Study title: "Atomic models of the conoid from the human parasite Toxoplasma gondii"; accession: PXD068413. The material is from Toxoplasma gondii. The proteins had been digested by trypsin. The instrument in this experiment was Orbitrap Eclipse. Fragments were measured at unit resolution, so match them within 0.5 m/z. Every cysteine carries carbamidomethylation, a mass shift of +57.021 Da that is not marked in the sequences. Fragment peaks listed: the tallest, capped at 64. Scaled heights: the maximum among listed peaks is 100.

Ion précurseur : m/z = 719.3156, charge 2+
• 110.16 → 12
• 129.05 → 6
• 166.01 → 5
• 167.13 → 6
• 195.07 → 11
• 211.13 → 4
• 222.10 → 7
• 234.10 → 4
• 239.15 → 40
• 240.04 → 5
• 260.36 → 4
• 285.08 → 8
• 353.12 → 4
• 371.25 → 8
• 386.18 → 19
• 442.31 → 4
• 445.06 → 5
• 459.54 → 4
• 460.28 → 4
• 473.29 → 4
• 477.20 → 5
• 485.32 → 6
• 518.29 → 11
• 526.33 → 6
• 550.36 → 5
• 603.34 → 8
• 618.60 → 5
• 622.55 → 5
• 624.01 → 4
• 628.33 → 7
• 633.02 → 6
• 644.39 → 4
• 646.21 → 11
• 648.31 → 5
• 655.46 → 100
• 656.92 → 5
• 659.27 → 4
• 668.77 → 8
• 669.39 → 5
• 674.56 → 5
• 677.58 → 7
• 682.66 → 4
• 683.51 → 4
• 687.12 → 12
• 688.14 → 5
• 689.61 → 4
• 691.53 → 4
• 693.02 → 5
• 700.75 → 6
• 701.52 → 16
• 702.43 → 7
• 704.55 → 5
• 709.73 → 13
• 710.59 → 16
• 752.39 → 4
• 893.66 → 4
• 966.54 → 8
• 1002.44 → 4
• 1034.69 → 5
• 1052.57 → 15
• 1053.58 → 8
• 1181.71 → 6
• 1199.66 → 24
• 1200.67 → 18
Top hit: THFSACTDFHSK - very high
Error: +1.6 ppm
Bond coverage: 7 of 11
Protein: CHCH domain-containing protein (TGME49_285510, S8F8M0)
Species: Toxoplasma gondii
Observed mass: 1436.617 Da
Peak identities: 110.16: H immonium; 129.05: y1-H2O; 211.13: a2; 234.10: y2; 239.15: b2; 371.25: y3; 386.18: b3; 473.29: b4; 518.29: y4; 526.33: b5-H2O; 646.21: b11²⁺; 710.59: precursor-H2O²⁺; 1052.57: y9; 1053.58: y9 iso1; 1199.66: y10; 1200.67: y10 iso1